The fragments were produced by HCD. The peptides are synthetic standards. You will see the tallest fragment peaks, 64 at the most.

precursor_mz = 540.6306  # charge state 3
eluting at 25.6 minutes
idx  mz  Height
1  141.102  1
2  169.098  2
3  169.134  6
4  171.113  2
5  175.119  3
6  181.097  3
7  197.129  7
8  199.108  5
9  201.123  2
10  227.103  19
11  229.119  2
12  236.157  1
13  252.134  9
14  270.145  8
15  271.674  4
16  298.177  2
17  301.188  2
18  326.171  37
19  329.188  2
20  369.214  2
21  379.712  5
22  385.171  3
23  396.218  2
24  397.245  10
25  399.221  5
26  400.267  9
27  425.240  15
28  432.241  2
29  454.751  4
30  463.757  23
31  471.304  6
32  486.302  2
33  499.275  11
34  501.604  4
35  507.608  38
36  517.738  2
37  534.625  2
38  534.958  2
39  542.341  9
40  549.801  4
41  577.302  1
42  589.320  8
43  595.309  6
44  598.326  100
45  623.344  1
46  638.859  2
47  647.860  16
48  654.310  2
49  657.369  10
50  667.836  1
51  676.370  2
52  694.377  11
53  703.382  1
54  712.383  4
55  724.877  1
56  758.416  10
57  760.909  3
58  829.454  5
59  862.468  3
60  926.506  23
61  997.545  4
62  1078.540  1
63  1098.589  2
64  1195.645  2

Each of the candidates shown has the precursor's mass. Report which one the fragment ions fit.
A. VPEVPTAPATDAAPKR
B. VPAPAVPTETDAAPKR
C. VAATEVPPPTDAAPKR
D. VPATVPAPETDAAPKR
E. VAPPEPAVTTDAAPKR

A = VPEVPTAPATDAAPKR. Per candidate, the matched b and y ions number 29 for A, 15 for B, 14 for C, 16 for D and 14 for E.

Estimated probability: 0.99
Peak identities:
y1	175.119
y3	400.267
y4	471.304
y4^2+	236.157
y5	542.341
y5^2+	271.674
y6	657.369
y6^2+	329.188
y7	758.416
y7^2+	379.712
y8	829.454
y9	926.506
y9^2+	463.757
y10	997.545
y10^2+	499.275
y11	1098.589
y11^2+	549.801
y12	1195.645
y12^2+	598.326
y13^2+	647.860
y13^3+	432.241
y14^2+	712.383
y15^2+	760.909
y15^3+	507.608
b2	197.129
b3	326.171
b4	425.240
b6	623.344
b7	694.377
b9	862.468
b11	1078.540
y9-18^2+	454.751
y12-18^2+	589.320
y13-18^2+	638.859
y14-18^2+	703.382
b7-18	676.370
a2	169.134
a3	298.177
a4	397.245
prec-18^3+	534.625
prec-17^3+	534.958
int AP-28	141.102
int AP	169.098
int PT-28	171.113
int PT-18	181.097
int PT	199.108
int EV-28	201.123
int PE	227.103
int EV	229.119
int PTA-18	252.134
int PTA	270.145
int VPTA	369.214
int PATD	385.171
int PEVPTA	595.309